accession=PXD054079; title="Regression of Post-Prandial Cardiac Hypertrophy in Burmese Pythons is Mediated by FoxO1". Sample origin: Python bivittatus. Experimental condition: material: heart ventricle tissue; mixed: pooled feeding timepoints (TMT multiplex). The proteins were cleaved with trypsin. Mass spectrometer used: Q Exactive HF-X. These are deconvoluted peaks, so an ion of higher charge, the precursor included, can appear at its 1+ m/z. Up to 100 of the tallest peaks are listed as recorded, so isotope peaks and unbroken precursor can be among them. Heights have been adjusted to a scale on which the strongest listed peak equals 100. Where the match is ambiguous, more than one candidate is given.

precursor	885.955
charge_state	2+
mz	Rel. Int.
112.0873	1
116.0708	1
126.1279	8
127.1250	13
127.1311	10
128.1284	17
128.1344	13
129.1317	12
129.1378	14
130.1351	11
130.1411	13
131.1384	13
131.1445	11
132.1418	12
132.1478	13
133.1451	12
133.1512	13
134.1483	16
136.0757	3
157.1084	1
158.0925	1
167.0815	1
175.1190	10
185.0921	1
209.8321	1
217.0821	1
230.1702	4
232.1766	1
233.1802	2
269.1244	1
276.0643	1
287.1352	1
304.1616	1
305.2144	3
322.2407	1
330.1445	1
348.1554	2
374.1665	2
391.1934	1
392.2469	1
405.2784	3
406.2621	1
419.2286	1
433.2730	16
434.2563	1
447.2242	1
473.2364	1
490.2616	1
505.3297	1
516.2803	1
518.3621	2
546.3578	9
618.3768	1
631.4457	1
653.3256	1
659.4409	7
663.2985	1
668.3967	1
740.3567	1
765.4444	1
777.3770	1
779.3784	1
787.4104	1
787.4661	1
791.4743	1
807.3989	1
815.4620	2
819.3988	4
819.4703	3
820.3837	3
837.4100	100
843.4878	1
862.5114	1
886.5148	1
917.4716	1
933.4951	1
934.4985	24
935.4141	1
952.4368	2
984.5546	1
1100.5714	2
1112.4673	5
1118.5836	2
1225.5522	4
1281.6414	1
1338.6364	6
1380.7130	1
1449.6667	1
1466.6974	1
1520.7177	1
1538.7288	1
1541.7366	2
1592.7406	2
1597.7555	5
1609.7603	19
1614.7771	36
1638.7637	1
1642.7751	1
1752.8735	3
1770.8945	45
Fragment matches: 112.0873 is imm R-17, 126.1279 is reporter ion, 127.1250 is reporter ion, 127.1311 is reporter ion, 128.1284 is reporter ion, 128.1344 is reporter ion, 129.1317 is reporter ion, 129.1378 is reporter ion, 130.1351 is reporter ion, 130.1411 is reporter ion, 131.1384 is reporter ion, 131.1445 is reporter ion, 132.1418 is reporter ion, 132.1478 is reporter ion, 133.1451 is reporter ion, 133.1512 is reporter ion, 134.1483 is reporter ion, 136.0757 is imm Y, 157.1084 is y1-18, 158.0925 is y1-17, 167.0815 is int PS-18, 175.1190 is y1, 185.0921 is int PS, 217.0821 is int SE, 276.0643 is int C[+57.0215]D, 287.1352 is y2-17, 304.1616 is y2, 305.2144 is cleaved tag, 330.1445 is int PSY-18, 348.1554 is int PSY, 374.1665 is y3-17, 391.1934 is y3, 405.2784 is a1, 433.2730 is b1, 447.2242 is int PSYV, 473.2364 is y4-17, 490.2616 is y4, 518.3621 is a2, 546.3578 is b2, 631.4457 is a3, 653.3256 is y5, 659.4409 is b3, 663.2985 is int PSYVSE, 740.3567 is y6, 791.4743 is a4, 819.3988 is y7-18, 819.4703 is b4, 820.3837 is y7-17, 837.4100 is y7, 917.4716 is b5-17, 934.4985 is b5, 935.4141 is y8-17, 952.4368 is y8, 1100.5714 is b7-18, 1112.4673 is y9, 1118.5836 is b7, 1225.5522 is y10, 1281.6414 is b8, 1338.6364 is y11, 1380.7130 is b9, 1770.8945 is parent
Peptide: [+304.2071]-QLIC[+57.0215]DPSYVSER
Posterior probability: 0.99
Elemental formula: C70[13C]7H124N18[15N]2O25S | Calculated mass: 1769.8943 Da | Intensity explained: 83% | Bonds covered: 11 of 11 | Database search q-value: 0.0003 | From protein: Rab GDP dissociation inhibitor (GDI2, A0A9F3QTF2) | Location: 266-277 | Neutral mass: 1769.895 Da | Order taken from the database: none